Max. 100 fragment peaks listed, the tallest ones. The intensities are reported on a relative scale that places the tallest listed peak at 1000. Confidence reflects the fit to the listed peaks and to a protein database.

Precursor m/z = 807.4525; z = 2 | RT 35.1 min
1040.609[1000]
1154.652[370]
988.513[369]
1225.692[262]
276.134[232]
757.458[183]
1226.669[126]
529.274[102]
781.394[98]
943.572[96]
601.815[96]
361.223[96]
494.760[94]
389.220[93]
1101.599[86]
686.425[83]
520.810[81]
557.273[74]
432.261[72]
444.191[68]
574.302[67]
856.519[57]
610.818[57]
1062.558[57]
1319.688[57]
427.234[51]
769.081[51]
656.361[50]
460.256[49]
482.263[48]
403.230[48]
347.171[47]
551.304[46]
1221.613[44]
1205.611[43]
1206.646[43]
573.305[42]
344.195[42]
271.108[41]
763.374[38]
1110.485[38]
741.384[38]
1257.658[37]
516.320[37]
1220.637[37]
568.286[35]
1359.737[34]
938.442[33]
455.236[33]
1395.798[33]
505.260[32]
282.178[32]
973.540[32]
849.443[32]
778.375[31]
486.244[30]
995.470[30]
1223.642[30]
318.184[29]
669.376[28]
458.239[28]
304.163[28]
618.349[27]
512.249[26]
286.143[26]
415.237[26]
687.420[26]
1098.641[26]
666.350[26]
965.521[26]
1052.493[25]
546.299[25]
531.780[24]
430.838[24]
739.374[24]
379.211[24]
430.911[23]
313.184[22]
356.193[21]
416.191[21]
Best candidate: AFGLANPSVAGLLVER (prob. 99%)
Mods: none | Elemental formula: C73H120N20O21 | Theoretical neutral mass: 1612.8937 Da | Error: -2.0 ppm | Share of listed intensity explained: 52% | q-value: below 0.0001 | Source protein: ImpG/VasA (MXAN_4811, Q1D301) | Residues: 19-34 | Protein's organism: Myxococcus xanthus | Measured neutral mass: 1612.890 Da | Order not fixed by the main ion series: A1-F2, G11-L12, E15-R16
Peak annotations: {"304.16": "y2", "403.23": "y3", "516.32": "y4", "686.43": "y6", "757.46": "y7", "856.52": "y8", "943.57": "y9", "1040.61": "y10", "520.81": "y10 2+", "1154.65": "y11", "1225.69": "y12", "1395.80": "y14", "276.13": "b3", "389.22": "b4", "460.26": "b5", "574.30": "b6", "557.27": "b6-NH3", "361.22": "a4", "432.26": "a5", "318.18": "int FGL", "356.19": "int GLAN"}
Further peaks fit a co-eluting peptide: VGHTGTLDPLATGVLPLC[Carbamidomethyl]LGEATK (3+, m/z 807.43): y5 505.26, y6 618.35, y7 778.38, y9 988.51, b11 1062.56, y10 1101.60, b13 1220.64

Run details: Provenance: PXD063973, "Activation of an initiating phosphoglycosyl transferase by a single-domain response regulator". Species of origin: Myxococcus xanthus DK 1622. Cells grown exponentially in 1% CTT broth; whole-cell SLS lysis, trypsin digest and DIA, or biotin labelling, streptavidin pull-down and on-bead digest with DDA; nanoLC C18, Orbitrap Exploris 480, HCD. Sample details: strain: DK1622 background; material: cells. Digestion: trypsin. Acquisition details: instrument Orbitrap Exploris 480, fragmentation HCD.